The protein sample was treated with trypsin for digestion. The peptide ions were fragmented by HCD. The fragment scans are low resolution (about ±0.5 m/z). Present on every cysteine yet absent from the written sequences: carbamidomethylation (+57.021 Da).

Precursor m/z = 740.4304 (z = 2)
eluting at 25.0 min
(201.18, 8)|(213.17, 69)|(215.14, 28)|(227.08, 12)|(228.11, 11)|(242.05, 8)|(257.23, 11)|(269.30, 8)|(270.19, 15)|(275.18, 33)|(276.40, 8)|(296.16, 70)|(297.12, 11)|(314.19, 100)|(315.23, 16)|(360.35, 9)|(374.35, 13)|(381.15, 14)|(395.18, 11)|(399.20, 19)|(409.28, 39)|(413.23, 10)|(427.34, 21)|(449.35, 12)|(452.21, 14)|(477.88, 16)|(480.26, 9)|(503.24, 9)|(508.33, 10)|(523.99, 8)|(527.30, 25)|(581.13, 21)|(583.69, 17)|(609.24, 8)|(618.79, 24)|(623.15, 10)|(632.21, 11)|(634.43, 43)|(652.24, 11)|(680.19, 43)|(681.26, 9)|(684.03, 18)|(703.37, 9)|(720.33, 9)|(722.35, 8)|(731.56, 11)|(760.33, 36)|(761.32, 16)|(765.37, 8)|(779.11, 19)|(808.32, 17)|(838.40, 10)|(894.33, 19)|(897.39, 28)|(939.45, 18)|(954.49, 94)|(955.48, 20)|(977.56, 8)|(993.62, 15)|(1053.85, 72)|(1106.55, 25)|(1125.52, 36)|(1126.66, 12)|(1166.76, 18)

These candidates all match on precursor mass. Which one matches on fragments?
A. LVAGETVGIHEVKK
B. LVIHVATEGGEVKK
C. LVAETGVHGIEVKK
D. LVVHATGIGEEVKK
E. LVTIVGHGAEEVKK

Candidate E: LVTIVGHGAEEVKK. Tally of matched b and y ions: 8 for A, 8 for B, 9 for C, 10 for D and 24 for E.

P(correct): 0.99
Peak annotations: b2 = 213.17, y2-H2O = 257.23, y2 = 275.18, b3-H2O = 296.16, b3 = 314.19, y3 = 374.35, a4 = 399.20, b4-H2O = 409.28, b4 = 427.34, y8++ = 449.35, y9++ = 477.88, y4 = 503.24, b5-H2O = 508.33, y10++ = 527.30, y5 = 632.21, y12++ = 634.43, y13++ = 684.03, y6 = 703.37, b7 = 720.33, prec-H2O++ = 731.56, y7 = 760.33, y7 isotope = 761.32, y8 = 897.39, y9 = 954.49, y9 isotope = 955.48, b10 = 977.56, b11 = 1106.55, y11 = 1166.76